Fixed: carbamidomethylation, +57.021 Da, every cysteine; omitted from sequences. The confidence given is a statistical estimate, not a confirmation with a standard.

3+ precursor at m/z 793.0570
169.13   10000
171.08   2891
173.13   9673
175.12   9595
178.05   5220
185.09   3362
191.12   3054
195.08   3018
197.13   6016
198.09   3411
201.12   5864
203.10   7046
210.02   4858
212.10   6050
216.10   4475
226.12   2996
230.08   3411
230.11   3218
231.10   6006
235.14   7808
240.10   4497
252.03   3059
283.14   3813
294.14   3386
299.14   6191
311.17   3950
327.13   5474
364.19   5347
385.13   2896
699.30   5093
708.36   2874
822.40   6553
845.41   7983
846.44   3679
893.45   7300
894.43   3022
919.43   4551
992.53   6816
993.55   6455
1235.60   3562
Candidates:
- SIYYITGESKDQVANSAFVER [fairly high]
Molecular formula: C105H161N27O36
Mass error: -4.4 ppm
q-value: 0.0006
Observed mass: 2376.149 Da
Order not shown by the fragments: S1-I2, Y4-K10, D11-Q12, A17-E20
Peaks accounted for: 173.13 is a2; 175.12 is y1; 893.45 is y8; 992.53 is y9; 822.40 is y7; 201.12 is b2; 364.19 is b3; 311.17 is y5++; 1235.60 is y11; 708.36 is y6

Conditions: Taxonomy: Xenopus laevis. Formaldehyde cross-linked oocyte lysate, Sephacryl S400 size-exclusion, immunoprecipitation of void fractions, tryptic digestion, C18 Sep-Pak desalting; 90 min reversed-phase C18 gradient on Agilent 1200 HPLC with Q Exactive Plus. Sample conditions: material: oocyte lysate, cross-linked, size-exclusion void-volume fractions; time: stage II oocyte. Protease used: trypsin.